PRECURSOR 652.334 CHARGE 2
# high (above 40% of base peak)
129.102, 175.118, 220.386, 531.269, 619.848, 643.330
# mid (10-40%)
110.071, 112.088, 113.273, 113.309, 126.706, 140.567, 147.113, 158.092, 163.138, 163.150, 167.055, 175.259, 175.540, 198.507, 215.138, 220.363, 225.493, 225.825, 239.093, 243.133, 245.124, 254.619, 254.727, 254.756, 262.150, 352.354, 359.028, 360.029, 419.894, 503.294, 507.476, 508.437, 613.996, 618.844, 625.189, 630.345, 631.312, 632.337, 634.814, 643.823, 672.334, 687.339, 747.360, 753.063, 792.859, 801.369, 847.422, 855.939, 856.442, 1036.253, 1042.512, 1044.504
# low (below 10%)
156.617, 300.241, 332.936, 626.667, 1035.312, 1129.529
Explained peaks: 175.118 [y1 +R] | 262.150 [y2 +S] | 503.294 [y4 +LQ] | 632.337 [y5 +E] | 747.360 [y6 +D] | 531.269 [y9(2+) +ASR] | 243.133 [b2 +LE] | 672.334 [b6] | 801.369 [b7 +E] | 1042.512 [b9 +LQ] | 158.092 [y1-NH3] | 245.124 [y2-NH3] | 1044.504 [y9-NH3] | 215.138 [a2] | 643.330 [prec-H2O(2+)] | 643.823 [prec-NH3(2+)] | 112.088 [immonium R-NH3]
Best hit: LEASRDELQSR [0.99]
Modifications: none
Calculated mass: 1302.6528 Da
Explained intensity: 40%
Source protein: TBC1 domain family member 4 (TBC1D4, O60343)
Residues: 863-873
Protein's organism: Homo sapiens
Measured neutral mass: 1302.653 Da
Residues whose order the peaks leave open: L1-E2, A3-R5, L8-Q9

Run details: In terms of species, the sample is from Homo sapiens. Experimental condition: strain: HEK293; material: cell lysate; extract: GFP-Trap affinity pull-down. Digestion enzyme: trypsin. Instrument: Q Exactive HF-X, HCD.